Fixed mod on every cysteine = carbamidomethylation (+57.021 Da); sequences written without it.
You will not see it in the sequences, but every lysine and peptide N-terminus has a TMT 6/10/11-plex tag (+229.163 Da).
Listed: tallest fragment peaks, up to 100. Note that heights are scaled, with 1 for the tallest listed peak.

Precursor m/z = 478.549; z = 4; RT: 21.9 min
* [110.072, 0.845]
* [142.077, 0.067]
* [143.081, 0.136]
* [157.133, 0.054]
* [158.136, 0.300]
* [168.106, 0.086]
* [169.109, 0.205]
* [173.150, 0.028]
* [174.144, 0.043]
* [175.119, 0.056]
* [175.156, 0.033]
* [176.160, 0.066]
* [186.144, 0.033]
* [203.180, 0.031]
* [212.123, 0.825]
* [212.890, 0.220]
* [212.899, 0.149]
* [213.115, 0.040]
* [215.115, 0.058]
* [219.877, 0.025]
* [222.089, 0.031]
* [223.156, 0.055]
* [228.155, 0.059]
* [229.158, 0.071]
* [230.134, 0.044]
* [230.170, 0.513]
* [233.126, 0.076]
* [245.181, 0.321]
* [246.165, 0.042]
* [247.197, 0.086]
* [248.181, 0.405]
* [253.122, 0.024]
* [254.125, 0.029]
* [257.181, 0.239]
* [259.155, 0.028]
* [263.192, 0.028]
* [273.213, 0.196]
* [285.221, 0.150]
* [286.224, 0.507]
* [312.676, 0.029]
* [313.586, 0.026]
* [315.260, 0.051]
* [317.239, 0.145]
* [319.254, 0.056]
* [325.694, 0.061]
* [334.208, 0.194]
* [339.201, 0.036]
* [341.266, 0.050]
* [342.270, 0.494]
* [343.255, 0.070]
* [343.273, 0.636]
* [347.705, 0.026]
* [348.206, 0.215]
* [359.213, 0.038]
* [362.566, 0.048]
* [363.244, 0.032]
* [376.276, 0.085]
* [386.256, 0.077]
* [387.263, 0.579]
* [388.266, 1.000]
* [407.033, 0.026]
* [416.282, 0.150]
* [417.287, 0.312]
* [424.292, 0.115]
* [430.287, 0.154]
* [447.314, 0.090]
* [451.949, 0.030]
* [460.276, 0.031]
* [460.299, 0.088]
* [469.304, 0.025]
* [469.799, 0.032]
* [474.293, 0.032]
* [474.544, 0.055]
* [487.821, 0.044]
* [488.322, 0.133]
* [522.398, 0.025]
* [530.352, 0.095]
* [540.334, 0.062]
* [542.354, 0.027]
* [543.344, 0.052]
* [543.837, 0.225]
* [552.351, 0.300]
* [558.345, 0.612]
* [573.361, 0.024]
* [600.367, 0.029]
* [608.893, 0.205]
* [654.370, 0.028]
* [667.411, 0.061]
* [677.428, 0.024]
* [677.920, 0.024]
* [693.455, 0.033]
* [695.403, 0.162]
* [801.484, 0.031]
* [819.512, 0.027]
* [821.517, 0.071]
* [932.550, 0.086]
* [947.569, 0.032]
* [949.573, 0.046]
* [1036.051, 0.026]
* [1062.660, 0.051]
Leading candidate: LSQHLQQNKK
How sure: 0.99
Other possibilities: none found
Mods: only the fixed ones | Molecular formula: C76[13C]12H150N21[15N]3O22 | Monoisotopic mass: 1910.1670 Da | Share of listed intensity explained: 32% | Cleavages seen: 9 of 9 | Neutral mass: 1910.167 Da
Labelled peaks:
y1	376.276
y2^3	245.181
y3^2	424.292
y4^2	488.322
y5^2	552.351
y6^2	608.893
y7^2	677.428
y7^3	451.949
b1	343.255
b2	430.287
b3	558.345
b4	695.403
b4^2	348.206
y5-17^2	543.837
b3-18	540.334
b4-18^2	339.201
a1	315.260
a3	530.352
a4	667.411
precursor-17^4	474.293
int QNK	600.367
Imm-H	110.072
intact tag	230.170
precursor-17^4+i	474.544

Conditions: The origin of the sample is Synechococcus elongatus PCC 7942 = FACHB-805. The study installs and optimizes an orthogonal degron system for inducible, controlled protein degradation in the cyanobacterium Synechococcus elongatus PCC 7942. Proteome-wide effects were assessed by TMT-labelled quantitative proteomics comparing uninduced cultures with cultures induced for 2 h and 4 h, three replicates each, all multiplexed in one run. Sample conditions: strain: PCC 7942; method: TMT labelling, nanoLC-MS/MS Q Exactive HF-X, HCD DDA; mixed conditions: uninduced, 2 h induced, 4 h induced degron system (3 replicates each). Cleavage enzyme: trypsin.